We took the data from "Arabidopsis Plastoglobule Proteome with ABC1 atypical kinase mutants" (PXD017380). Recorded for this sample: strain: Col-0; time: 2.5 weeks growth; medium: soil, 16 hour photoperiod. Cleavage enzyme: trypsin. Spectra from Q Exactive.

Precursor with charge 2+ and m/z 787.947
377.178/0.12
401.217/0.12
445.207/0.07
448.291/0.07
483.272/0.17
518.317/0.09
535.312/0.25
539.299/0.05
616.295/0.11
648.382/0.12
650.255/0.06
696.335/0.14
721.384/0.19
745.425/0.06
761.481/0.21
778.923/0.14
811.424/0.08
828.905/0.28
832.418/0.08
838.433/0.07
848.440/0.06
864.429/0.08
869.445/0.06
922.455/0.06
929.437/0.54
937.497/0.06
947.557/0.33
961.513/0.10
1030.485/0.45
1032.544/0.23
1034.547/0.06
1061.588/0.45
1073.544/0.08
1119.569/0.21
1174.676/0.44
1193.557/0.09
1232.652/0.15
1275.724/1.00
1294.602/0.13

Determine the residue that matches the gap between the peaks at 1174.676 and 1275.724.
The spacing comes out at 101.048. That corresponds to threonine (T), residue mass 101.048.

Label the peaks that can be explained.
  401.22 b3
  535.31 y5
  761.48 y7
  1061.59 y10
  1174.68 y11
  1275.72 y12

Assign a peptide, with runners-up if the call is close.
{"IWTLNGELISTLSK": "firm, 99%"}